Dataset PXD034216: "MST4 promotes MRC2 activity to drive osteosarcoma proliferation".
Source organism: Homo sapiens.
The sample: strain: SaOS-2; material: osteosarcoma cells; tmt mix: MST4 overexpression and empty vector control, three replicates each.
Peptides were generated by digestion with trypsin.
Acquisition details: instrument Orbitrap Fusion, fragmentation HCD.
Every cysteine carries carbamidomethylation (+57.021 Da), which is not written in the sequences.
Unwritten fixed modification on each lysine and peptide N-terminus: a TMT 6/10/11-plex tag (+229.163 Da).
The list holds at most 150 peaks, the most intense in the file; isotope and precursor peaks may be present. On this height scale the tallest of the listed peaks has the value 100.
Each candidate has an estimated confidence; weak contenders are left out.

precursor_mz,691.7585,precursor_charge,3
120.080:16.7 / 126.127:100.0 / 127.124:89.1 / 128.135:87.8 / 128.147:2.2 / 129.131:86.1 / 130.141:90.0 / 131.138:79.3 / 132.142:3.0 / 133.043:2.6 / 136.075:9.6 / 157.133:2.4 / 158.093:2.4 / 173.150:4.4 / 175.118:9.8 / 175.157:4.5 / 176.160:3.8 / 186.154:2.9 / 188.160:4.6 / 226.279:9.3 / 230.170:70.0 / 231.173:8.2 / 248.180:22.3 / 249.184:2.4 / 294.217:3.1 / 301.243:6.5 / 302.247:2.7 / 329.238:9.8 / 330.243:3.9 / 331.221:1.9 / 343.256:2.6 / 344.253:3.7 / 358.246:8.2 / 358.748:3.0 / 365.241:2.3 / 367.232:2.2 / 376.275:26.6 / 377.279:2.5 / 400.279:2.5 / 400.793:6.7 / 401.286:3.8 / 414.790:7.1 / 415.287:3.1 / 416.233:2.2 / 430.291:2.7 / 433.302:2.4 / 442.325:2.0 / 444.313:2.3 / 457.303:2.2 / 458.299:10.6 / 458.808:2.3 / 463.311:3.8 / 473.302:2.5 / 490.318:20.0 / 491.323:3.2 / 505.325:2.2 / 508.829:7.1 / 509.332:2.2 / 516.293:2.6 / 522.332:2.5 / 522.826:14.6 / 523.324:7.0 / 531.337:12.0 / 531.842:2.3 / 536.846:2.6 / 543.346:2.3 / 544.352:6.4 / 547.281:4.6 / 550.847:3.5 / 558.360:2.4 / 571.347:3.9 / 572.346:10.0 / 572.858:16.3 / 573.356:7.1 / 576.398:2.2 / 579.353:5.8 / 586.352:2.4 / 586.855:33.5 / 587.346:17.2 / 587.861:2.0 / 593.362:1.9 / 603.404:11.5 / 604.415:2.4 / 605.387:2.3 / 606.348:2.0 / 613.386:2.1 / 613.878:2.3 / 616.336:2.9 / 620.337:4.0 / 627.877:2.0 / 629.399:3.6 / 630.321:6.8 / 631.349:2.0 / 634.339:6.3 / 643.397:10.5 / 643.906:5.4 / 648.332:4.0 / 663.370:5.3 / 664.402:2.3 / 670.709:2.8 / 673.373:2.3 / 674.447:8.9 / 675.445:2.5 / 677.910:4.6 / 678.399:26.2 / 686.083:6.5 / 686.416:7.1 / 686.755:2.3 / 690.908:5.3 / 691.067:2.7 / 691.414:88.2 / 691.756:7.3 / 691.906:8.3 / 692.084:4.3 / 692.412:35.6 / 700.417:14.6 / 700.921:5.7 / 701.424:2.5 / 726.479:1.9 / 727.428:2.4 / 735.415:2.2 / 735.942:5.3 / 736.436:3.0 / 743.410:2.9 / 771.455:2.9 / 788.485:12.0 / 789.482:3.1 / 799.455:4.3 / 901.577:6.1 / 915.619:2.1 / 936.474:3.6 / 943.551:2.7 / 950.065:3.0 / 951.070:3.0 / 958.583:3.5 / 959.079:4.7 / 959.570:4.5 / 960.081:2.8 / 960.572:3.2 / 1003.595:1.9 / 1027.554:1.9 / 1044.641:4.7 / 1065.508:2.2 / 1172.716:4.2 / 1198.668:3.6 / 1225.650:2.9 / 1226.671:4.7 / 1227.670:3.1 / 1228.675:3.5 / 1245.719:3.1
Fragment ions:
376.275  y1 +K
490.318  y2 +N
603.404  y3 +L
674.447  y4 +A
788.485  y5 +N
901.577  y6 +L
1245.719  y9 +SEQ
294.217  b1^2+ +K
358.246  b2^2+ +Q
414.790  b3^2+ +I
915.619  b4 +S
458.299  b4^2+
1044.641  b5 +E
522.826  b5^2+
1172.716  b6 +Q
586.855  b6^2+
643.397  b7^2+ +L
700.417  b8^2+ +N
735.942  b9^2+ +A
771.455  y5-NH3
1228.675  y9-NH3
735.415  y11-NH3^2+
727.428  b9-NH3^2+
686.083  precursor-NH3^3+
691.756  precursor^3+
230.170  intact tag
126.127  reporter
127.124  reporter
128.135  reporter
129.131  reporter
130.141  reporter
131.138  reporter
132.142  reporter isotope
231.173  intact tag isotope
358.748  b2^2+ isotope
377.279  y1 isotope
491.323  y2 isotope
523.324  b5^2+ isotope
675.445  y4 isotope
686.416  precursor-NH3^3+ isotope
686.755  precursor-NH3^3+ 2nd isotope
700.921  b8^2+ isotope
701.424  b8^2+ 2nd isotope
789.482  y5 isotope
Potential peptides:
1. KQISEQLNALNK: 99%
Mods: only the fixed ones; Molecular formula: C83[13C]12H164N21[15N]3O26; Precursor error: -1.2 ppm; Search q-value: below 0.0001; Protein's organism: Homo sapiens; Order not fixed by the main ion series: none